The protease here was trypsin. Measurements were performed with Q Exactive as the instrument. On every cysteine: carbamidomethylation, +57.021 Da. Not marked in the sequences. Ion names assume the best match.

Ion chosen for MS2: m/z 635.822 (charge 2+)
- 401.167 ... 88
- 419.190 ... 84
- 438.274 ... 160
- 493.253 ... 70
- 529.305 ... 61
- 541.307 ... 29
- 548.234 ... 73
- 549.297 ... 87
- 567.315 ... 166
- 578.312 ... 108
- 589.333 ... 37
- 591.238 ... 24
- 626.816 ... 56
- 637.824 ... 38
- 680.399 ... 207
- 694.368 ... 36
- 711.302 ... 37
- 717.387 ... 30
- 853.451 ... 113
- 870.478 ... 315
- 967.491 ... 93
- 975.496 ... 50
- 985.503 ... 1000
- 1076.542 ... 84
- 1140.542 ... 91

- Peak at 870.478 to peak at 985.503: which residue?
  The residue matching the gap of 115.025 is aspartate (D), residue mass 115.027.

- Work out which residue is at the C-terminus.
  K = lysine.

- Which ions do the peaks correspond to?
  438.274 -> y(3) | 567.315 -> y(4) | 680.399 -> y(5) | 870.478 -> y(6) | 985.503 -> y(7) | 493.253 -> y(7)^2 | 578.312 -> y(9)^2 | 401.167 -> b(4) | 591.238 -> b(5) | 549.297 -> y(4)-H2O | 853.451 -> y(6)-NH3 | 967.491 -> y(7)-H2O | 626.816 -> p-H2O^2 | 548.234 -> DW[+3.9949]LE internal

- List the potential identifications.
  1. DGIDW[+3.9949]LEYKK [0.90]

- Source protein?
  Ferredoxin--NADP reductase, leaf isozyme 1, chloroplastic (LFNR1, Q9FKW6), residues 338 to 347; the same sequence is also encoded elsewhere (other genes: 4).

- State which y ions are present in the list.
  y3, y4, y5, y6, y7 and y9.